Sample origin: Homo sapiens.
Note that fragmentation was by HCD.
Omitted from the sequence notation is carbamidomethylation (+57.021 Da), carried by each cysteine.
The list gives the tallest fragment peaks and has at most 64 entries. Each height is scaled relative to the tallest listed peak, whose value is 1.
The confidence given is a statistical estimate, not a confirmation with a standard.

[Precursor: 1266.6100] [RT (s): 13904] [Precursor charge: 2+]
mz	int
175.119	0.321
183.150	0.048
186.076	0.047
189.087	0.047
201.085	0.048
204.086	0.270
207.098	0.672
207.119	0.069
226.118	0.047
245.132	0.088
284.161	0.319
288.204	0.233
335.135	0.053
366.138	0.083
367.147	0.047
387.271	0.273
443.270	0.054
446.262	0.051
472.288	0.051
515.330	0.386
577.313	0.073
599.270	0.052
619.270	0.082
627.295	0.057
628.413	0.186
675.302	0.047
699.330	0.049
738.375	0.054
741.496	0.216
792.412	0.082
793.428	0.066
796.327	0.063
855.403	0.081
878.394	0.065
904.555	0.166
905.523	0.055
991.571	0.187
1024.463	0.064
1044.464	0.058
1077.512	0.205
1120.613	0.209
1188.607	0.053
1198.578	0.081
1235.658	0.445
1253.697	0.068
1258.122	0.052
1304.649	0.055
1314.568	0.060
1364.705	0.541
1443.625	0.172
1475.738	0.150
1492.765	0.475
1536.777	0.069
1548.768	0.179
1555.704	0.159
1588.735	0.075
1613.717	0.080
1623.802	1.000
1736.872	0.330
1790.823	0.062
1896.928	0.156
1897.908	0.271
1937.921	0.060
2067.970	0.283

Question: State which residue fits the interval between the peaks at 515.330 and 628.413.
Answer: Observed difference: 113.083. Matching residue: leucine or isoleucine (L/I). Residue mass: 113.084.

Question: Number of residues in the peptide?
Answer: It has 21 residues.

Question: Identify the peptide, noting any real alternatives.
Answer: TSLYGNCIMQEDESYLLQVLR
Posterior probability: 99%

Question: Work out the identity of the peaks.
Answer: y1 at 175.12; b2 at 189.09; int(IM) at 245.13; b3-18 at 284.16; y2 at 288.20; int(YGN) at 335.14; y3 at 387.27; y4 at 515.33; b6-17 at 619.27; y5 at 628.41; y12-17^2+ at 738.38; y6 at 741.50; b7 at 796.33; y7 at 904.56; y10 at 1235.66; y11 at 1364.71; y12-17 at 1475.74; y12 at 1492.77; y13 at 1623.80; y14 at 1736.87; y15 at 1896.93; y17 at 2067.97

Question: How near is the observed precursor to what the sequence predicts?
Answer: Compared with the calculated m/z (1266.6091), the error amounts to +0.7 ppm.

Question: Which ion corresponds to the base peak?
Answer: Peak m/z 1623.802 -> y13: the last 13 residues (MQEDESYLLQVLR), charge 1+.

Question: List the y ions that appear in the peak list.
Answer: y1, y2, y3, y4, y5, y6, y7, y10, y11, y12, y13, y14, y15 and y17.

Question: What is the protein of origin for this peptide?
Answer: GTPase-activating protein and VPS9 domain-containing protein 1 (GAPVD1, Q14C86), residues 134 to 154.